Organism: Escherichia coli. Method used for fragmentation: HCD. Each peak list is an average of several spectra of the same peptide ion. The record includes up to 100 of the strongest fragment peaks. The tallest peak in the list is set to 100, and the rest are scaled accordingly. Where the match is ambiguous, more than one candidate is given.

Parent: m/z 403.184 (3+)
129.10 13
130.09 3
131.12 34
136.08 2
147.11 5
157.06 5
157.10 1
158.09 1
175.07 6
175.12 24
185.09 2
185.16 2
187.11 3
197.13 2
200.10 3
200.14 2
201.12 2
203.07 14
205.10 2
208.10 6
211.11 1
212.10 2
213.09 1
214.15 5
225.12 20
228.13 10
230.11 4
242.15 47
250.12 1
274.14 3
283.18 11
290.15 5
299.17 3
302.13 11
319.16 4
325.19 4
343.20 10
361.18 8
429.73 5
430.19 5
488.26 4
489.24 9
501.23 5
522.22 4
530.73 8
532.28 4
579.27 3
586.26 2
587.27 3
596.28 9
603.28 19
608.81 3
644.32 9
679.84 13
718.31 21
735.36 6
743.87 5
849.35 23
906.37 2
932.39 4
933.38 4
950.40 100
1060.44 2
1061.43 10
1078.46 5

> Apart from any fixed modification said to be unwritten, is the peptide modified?
Yes, specifically oxidation on M4.

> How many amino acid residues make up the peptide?
10 amino acid residues.

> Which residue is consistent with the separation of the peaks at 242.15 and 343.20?
The two peaks differ by 101.05; this matches threonine (T), residue mass 101.05.

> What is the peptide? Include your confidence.
1) IQTM[Oxidation]DNQADR: 99%

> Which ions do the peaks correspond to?
158.09 y1-17, 175.12 y1, 214.15 a2, 225.12 b2-17, 242.15 b2, 290.15 y2, 325.19 b3-18, 343.20 b3, 361.18 y3, 489.24 y4, 586.26 y5-17, 603.28 y5, 718.31 y6